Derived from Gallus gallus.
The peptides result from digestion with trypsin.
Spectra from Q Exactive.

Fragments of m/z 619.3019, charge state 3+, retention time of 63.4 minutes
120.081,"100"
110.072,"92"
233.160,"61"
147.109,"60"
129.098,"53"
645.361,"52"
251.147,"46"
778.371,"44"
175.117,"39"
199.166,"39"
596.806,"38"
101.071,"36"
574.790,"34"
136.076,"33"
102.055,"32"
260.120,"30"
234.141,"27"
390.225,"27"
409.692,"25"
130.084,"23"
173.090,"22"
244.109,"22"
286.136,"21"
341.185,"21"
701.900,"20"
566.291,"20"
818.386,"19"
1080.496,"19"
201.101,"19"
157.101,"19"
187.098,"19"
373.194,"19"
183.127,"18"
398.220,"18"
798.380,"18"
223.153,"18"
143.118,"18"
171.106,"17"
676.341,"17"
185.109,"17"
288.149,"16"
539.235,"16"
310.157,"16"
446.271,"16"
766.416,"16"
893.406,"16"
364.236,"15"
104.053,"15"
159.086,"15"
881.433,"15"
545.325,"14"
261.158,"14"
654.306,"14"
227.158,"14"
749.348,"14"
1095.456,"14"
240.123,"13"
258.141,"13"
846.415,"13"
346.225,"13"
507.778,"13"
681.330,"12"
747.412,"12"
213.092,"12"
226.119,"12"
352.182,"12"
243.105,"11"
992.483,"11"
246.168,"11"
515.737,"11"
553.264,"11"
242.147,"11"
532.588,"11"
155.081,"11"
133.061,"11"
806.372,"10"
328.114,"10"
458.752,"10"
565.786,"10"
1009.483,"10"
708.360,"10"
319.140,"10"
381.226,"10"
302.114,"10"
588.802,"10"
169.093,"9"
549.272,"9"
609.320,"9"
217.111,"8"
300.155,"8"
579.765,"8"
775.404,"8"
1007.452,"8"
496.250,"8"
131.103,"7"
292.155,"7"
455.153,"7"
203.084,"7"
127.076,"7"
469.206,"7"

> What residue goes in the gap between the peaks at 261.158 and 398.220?
For a gap of 137.062, the match is histidine (H), with residue mass 137.059.

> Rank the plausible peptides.
FIHLLHSDDPDQQYK
Confidence in the match: near certain

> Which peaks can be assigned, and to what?
101.07 immonium Q, 110.07 immonium H, 120.08 immonium F, 130.08 y1-NH3, 136.08 immonium Y, 261.16 b2, 328.11 internal DDP, 364.24 internal IHL, 381.23 b6++, 398.22 b3, 455.15 internal HSDD, 469.21 internal PDQQ, 532.59 y13+++, 539.24 y9-H2O++, 549.27 y4-NH3, 566.29 y4, 681.33 y5, 778.37 y6, 798.38 y13++, 846.42 y14-NH3++, 893.41 y7, 1095.46 y9